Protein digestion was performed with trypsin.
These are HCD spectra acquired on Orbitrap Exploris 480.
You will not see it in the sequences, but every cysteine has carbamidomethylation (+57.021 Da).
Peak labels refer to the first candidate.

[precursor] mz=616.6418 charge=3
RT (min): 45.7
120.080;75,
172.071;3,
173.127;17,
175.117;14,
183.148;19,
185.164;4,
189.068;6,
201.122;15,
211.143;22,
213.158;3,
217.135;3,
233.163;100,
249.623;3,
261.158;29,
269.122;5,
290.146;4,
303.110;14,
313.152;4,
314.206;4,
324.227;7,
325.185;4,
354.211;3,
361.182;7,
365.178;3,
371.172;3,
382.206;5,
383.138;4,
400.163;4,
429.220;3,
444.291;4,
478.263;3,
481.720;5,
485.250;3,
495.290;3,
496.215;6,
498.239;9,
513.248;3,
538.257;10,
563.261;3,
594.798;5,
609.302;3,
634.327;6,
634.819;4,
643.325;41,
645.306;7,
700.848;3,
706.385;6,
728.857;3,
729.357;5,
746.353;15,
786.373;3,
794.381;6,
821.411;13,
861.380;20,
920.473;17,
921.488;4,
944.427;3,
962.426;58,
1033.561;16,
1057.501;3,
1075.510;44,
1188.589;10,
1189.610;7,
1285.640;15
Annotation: 175.12 = y1; 290.15 = y2; 361.18 = y3; 498.24 = y4; 249.62 = y4^2; 645.31 = y5; 746.35 = y6; 861.38 = y7; 962.43 = y8; 481.72 = y8^2; 1075.51 = y9; 538.26 = y9^2; 1188.59 = y10; 594.80 = y10^2; 1285.64 = y11; 643.33 = y11^2; 728.86 = y13^2; 794.38 = y14^2; 261.16 = b2; 563.26 = b5; 944.43 = y8-H2O; 1057.50 = y9-H2O; 634.33 = y11-H2O^2; 634.82 = y11-NH3^2; 233.16 = a2; 172.07 = internal GN; 183.15 = internal PL-CO; 189.07 = internal MG; 211.14 = internal PL; 269.12 = internal GNP; 303.11 = internal MGN; 324.23 = internal PLL; 325.19 = internal NPL; 382.21 = internal GNPL; 400.16 = internal MGNP; 120.08 = imm F
Matches: {"FIMGNPLLTDTFHADR": "99%"}
Modified residues: none; Theoretical neutral mass: 1846.9036 Da; Precursor error: -0.0 ppm; Share of listed intensity explained: 78%; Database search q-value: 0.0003; Order not shown by the fragments: F1-I2, G4-N5